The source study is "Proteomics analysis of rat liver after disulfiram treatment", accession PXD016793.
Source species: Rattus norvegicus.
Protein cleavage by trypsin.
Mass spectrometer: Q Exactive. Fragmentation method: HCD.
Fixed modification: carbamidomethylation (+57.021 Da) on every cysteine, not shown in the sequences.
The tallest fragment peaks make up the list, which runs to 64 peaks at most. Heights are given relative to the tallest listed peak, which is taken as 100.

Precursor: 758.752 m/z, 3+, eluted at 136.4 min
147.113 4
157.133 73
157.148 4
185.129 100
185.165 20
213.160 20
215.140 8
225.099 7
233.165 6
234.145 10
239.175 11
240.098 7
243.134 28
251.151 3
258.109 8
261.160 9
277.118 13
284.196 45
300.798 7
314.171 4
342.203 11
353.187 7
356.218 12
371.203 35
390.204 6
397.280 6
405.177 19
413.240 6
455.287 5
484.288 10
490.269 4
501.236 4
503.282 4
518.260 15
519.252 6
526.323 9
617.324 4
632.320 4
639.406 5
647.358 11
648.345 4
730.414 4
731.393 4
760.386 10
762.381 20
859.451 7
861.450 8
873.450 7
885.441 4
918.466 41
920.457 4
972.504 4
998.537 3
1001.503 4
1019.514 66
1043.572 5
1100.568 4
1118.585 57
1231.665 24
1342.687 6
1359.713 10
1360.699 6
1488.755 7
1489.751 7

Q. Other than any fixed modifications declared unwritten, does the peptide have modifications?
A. No, none.

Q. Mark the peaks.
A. b2 185.129 | a2 157.133 | y9 1019.514 | y10 1118.585 | b3 284.196 | y8 918.466 | y3 371.203 | int. LE 243.134 | y11 1231.665 | int. LV-CO 185.165 | y6 762.381 | int. LV 213.160 | int. FEQ 405.177 | int. LFEQ 518.260 | int. FE 277.118 | int. LEL 356.218 | int. VLE 342.203 | y5 647.358 | y2 234.145 | y4 484.288 | y12 1359.713 | b5 526.323 | int. LF 261.160 | int. LE-CO 215.140 | int. EQ 258.109 | y7 861.450 | y3-H2O 353.187 | y13 iso1 1489.751 | y13 1488.755 | int. EQ-H2O 240.098 | int. HS 225.099 | b4 397.280 | int. ELF 390.204 | y12-NH3 1342.687 | int. LF-CO 233.165 | int. LVLE 455.287 | b6 639.406 | b9 1043.572 | y10-H2O 1100.568 | y1 147.113 | y9-H2O 1001.503 | int. LELF 503.282 | int. IH 251.151

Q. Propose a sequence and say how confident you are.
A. ALVLELFEQIVTGVDYIHSK [secure, 99%]

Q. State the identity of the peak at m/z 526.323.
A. The ion observed at m/z 526.323 is b5. It represents the first 5 residues (ALVLE), charge 1+.

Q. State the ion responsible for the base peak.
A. What appears at m/z 185.129 is b2, namely the first 2 residues (AL), charge 1+.

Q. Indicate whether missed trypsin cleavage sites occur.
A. Count: 0.

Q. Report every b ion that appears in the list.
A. b2, b3, b4, b5, b6 and b9.